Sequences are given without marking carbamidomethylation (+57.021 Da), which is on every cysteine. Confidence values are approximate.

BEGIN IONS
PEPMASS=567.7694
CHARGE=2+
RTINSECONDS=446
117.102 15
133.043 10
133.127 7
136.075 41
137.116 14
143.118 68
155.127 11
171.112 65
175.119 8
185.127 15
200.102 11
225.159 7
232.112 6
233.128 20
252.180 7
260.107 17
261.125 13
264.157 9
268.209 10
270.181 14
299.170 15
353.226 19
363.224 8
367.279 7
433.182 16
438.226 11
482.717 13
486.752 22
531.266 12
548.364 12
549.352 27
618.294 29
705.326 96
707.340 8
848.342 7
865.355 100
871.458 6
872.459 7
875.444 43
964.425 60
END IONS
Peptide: AVVCSSNQNR
Match probability: 99%
Molecular formula: C43H75N17O17S; Monoisotopic mass: 1133.5248 Da; Error: -0.4 ppm; Matched intensity: 58%; Protein match: RNA polymerase II subunit A C-terminal domain phosphatase SSU72 (SSU72, Q9NP77); Organism: Homo sapiens; Measured neutral mass: 1133.524 Da; Order taken from the database: A1-V2, N7-N9
What each peak is: y1 175.12, y4 531.27, y5 618.29, y6 705.33, y7 865.36, y7^2 433.18, y8 964.43, y8^2 482.72, b2 171.11, b3 270.18, a2 143.12, int(VC-CO) 232.11, int(VC) 260.11, imm C(cam) 133.04

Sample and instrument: The sample comes from Homo sapiens. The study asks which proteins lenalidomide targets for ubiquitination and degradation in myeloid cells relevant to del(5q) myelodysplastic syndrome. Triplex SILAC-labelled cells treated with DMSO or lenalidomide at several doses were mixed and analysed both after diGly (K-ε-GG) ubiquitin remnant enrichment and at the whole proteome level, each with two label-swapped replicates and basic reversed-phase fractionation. Recorded for this sample: extract: whole proteome; method: triplex SILAC (light/medium/heavy), basic reversed-phase fractionation, Q Exactive; silac mix: light lenalidomide 1 uM, medium lenalidomide 10 uM, heavy DMSO; fraction: 08. These are HCD spectra.